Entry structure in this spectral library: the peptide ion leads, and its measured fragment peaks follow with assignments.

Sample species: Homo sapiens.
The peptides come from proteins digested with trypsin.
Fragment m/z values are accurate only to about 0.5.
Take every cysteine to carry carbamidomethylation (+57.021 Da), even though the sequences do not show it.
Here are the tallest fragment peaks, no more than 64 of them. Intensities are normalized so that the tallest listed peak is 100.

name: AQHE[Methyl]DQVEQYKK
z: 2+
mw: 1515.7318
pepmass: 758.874
msms:
  - {mz: 217.2, intensity: 4}
  - {mz: 264.6, intensity: 5}
  - {mz: 302.0, intensity: 7}
  - {mz: 319.3, intensity: 11}
  - {mz: 337.1, intensity: 15, assignment: "b3"}
  - {mz: 378.1, intensity: 5}
  - {mz: 396.1, intensity: 9}
  - {mz: 480.3, intensity: 6, assignment: "b4"}
  - {mz: 500.4, intensity: 5}
  - {mz: 506.2, intensity: 5}
  - {mz: 548.7, intensity: 14}
  - {mz: 566.2, intensity: 15, assignment: "y4"}
  - {mz: 574.8, intensity: 10}
  - {mz: 578.1, intensity: 5, assignment: "b5-NH3"}
  - {mz: 595.2, intensity: 35, assignment: "b5"}
  - {mz: 596.3, intensity: 6, assignment: "b5 isotope"}
  - {mz: 622.1, intensity: 6}
  - {mz: 650.2, intensity: 13}
  - {mz: 650.8, intensity: 23}
  - {mz: 659.2, intensity: 100, assignment: "y10 2+"}
  - {mz: 659.8, intensity: 74}
  - {mz: 686.2, intensity: 15}
  - {mz: 695.5, intensity: 43, assignment: "y5"}
  - {mz: 715.4, intensity: 22}
  - {mz: 727.4, intensity: 24}
  - {mz: 740.7, intensity: 65}
  - {mz: 741.4, intensity: 46}
  - {mz: 742.1, intensity: 26}
  - {mz: 749.7, intensity: 39, assignment: "parent-H2O 2+"}
  - {mz: 750.5, intensity: 18}
  - {mz: 794.4, intensity: 22, assignment: "y6"}
  - {mz: 804.3, intensity: 7, assignment: "b7-H2O"}
  - {mz: 805.2, intensity: 4}
  - {mz: 810.1, intensity: 4}
  - {mz: 822.5, intensity: 14, assignment: "b7"}
  - {mz: 823.5, intensity: 5, assignment: "b7 isotope"}
  - {mz: 880.8, intensity: 4}
  - {mz: 905.5, intensity: 14, assignment: "y7-NH3"}
  - {mz: 907.5, intensity: 4}
  - {mz: 922.3, intensity: 23, assignment: "y7"}
  - {mz: 923.3, intensity: 12, assignment: "y7 isotope"}
  - {mz: 933.3, intensity: 7, assignment: "b8-H2O"}
  - {mz: 951.4, intensity: 27, assignment: "b8"}
  - {mz: 952.3, intensity: 4, assignment: "b8 isotope"}
  - {mz: 959.7, intensity: 4}
  - {mz: 1019.6, intensity: 9}
  - {mz: 1020.6, intensity: 8}
  - {mz: 1037.6, intensity: 33, assignment: "y8"}
  - {mz: 1038.6, intensity: 22, assignment: "y8 isotope"}
  - {mz: 1053.4, intensity: 5}
  - {mz: 1071.3, intensity: 6}
  - {mz: 1079.4, intensity: 20, assignment: "b9"}
  - {mz: 1080.6, intensity: 11}
  - {mz: 1162.4, intensity: 5, assignment: "y9-H2O"}
  - {mz: 1172.6, intensity: 4}
  - {mz: 1180.5, intensity: 19, assignment: "y9"}
  - {mz: 1181.5, intensity: 20}
  - {mz: 1224.6, intensity: 5, assignment: "b10-H2O"}
  - {mz: 1225.4, intensity: 6, assignment: "b10-NH3"}
  - {mz: 1242.4, intensity: 31, assignment: "b10"}
  - {mz: 1243.5, intensity: 26, assignment: "b10 isotope"}
  - {mz: 1317.3, intensity: 23}
  - {mz: 1318.6, intensity: 11}
  - {mz: 1370.3, intensity: 28, assignment: "b11"}
Estimated probability: 90%